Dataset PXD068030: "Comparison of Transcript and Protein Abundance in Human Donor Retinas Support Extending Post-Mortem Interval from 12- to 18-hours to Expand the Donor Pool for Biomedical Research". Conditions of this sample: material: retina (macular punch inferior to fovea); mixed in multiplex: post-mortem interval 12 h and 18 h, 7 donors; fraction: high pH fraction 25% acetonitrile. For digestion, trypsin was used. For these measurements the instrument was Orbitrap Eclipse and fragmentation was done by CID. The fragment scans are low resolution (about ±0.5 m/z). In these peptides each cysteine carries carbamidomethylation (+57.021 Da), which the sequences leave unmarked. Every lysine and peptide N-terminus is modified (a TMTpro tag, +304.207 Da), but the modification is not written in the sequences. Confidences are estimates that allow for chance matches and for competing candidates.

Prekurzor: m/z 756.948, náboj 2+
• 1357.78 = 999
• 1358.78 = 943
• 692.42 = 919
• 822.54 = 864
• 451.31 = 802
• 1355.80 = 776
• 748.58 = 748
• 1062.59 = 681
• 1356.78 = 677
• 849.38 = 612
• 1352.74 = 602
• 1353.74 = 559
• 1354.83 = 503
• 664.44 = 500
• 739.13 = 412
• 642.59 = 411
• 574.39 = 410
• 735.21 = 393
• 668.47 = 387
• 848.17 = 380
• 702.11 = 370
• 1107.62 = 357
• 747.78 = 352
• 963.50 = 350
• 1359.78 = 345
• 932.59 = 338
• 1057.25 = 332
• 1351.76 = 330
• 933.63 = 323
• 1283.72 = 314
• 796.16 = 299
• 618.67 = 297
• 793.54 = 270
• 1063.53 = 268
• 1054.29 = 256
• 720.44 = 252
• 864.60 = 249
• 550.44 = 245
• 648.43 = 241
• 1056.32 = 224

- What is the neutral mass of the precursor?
  A neutral mass of 1511.881 Da follows from (m/z − 1.00728) × 2.

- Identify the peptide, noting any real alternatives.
  TSNLENVK
Assignment confidence: 0.99
Alternatives: nothing close

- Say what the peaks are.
    451.31 y(1)
  550.44 y(2)
  664.44 y(3)
  720.44 b(4)
  747.78 precursor-H2O(2+)
  793.54 y(4)
  849.38 b(5)
  963.50 b(6)
  1062.59 b(7)
  1063.53 b(7)+i
  1107.62 y(7)